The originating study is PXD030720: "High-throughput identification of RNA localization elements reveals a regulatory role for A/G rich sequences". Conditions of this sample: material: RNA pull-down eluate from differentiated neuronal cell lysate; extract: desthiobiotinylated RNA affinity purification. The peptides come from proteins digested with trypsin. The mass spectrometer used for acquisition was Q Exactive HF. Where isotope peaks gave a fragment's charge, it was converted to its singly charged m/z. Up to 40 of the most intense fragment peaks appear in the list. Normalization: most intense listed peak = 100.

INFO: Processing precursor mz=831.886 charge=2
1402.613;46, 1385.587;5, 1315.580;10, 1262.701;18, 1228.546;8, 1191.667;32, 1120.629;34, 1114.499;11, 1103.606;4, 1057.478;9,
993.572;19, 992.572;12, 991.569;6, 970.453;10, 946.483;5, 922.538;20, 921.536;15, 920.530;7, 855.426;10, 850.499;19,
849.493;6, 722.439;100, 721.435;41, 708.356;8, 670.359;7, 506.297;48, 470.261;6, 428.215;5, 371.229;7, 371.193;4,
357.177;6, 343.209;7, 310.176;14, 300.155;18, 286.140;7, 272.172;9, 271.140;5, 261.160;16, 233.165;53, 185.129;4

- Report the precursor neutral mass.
  1661.757 Da, which is the difference m/z − 1.00728 multiplied by 2.

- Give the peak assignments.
  310.18,y2
506.30,y4
708.36,y6
855.43,y7
428.22,y7^2+
970.45,y8
1057.48,y9
1114.50,y10
1228.55,y11
1315.58,y12
1402.61,y13
261.16,b2
1385.59,y13-NH3
233.17,a2

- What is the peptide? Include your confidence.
  1. FISSNGSDFSDPVYK, probability 99%

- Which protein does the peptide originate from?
  3'-5' exoribonuclease 1 (Eri1, Q7TMF2), residues 49 to 63.